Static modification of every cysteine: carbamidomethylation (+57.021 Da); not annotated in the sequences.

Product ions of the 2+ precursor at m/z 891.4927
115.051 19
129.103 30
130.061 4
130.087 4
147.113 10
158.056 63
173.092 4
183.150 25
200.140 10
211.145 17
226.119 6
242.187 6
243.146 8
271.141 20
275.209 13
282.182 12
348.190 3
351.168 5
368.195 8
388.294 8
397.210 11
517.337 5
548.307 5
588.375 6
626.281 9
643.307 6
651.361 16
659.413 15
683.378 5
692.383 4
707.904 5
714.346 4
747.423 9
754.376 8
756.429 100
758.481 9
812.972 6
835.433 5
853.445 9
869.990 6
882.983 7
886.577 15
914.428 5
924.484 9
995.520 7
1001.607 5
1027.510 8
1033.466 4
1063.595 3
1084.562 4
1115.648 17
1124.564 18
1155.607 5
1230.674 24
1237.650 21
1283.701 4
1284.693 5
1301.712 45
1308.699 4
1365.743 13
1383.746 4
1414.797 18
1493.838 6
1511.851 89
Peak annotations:
147.113	y(1)
275.209	y(2)
388.294	y(3)
517.337	y(4)
588.375	y(5)
659.413	y(6)
758.481	y(7)
886.577	y(8)
1001.607	y(9)
1115.648	y(10)
1230.674	y(11)
1301.712	y(12)
651.361	y(12)(2+)
1414.797	y(13)
707.904	y(13)(2+)
1511.851	y(14)
756.429	y(14)(2+)
812.972	y(15)(2+)
129.103	y(1)-H2O
130.087	y(1)-NH3
1283.701	y(12)-H2O
1284.693	y(12)-NH3
1493.838	y(14)-H2O
747.423	y(14)-H2O(2+)
183.150	int. IP-CO
211.145	int. IP
242.187	int. LK
282.182	int. PIA
397.210	int. PIAD
626.281	int. PIADND
Candidates:
1. [Acetyl]-NIPIADNDKVAAELKK selected as M+1	weak
2. [Acetyl]-N[Deamidated]IPIADNDKVAAELKK	very weak
The 1 Da shift has two readings: isotope or deamidation.

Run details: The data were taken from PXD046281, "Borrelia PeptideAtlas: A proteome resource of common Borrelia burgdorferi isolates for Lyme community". Source species: Borreliella burgdorferi. Recorded for this sample: run type: fraction series; strain: B31-5A4; extract: total proteome, high pH reversed-phase fractionation; fraction: fraction 13.